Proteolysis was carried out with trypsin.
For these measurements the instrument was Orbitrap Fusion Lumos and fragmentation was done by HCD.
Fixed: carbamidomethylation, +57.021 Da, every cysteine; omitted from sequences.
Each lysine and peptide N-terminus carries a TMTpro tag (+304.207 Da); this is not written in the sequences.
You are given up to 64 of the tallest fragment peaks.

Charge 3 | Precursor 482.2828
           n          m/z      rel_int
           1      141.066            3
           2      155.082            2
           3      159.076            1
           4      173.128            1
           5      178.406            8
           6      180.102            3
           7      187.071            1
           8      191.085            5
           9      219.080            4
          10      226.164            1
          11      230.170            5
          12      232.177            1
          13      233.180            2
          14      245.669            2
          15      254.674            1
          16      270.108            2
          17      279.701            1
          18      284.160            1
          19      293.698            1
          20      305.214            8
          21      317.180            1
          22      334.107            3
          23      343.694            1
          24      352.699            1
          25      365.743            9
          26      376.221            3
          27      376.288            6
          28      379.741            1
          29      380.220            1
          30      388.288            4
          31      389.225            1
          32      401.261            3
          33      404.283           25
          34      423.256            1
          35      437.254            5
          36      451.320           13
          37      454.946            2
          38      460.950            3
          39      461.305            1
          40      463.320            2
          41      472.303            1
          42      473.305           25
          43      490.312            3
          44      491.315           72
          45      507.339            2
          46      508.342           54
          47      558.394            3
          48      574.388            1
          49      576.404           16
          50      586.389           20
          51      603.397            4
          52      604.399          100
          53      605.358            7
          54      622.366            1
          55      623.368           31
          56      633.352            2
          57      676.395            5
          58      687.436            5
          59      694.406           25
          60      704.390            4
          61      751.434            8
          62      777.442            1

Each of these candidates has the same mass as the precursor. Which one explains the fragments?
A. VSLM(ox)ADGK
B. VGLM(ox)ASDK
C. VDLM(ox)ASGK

It is A, VSLM(ox)ADGK. Matched fragment ions of the b and y series: 10 for A, 5 for B and 5 for C.

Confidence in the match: secure, 99%
Peak annotations:
ion	m/z
y(1) +K	451.320
y(1)^2	226.164
y(2) +G	508.342
y(2)^2	254.674
y(3) +D	623.368
y(4) +A	694.406
b(1) +V	404.283
b(2) +S	491.315
b(3) +L	604.399
b(4) +M(ox)	751.434
y(3)-H2O	605.358
y(4)-H2O	676.395
y(5)-CH4SO	777.442
b(2)-H2O	473.305
b(3)-H2O	586.389
b(4)-CH4SO	687.436
a(1)	376.288
a(2)	463.320
a(3)	576.404
prec-CH4SO^3	460.950
AD-CO internal	159.076
AD internal	187.071
M(ox)A-CO internal	191.085
M(ox)A internal	219.080
M(ox)AD internal	334.107
cleaved tag	305.214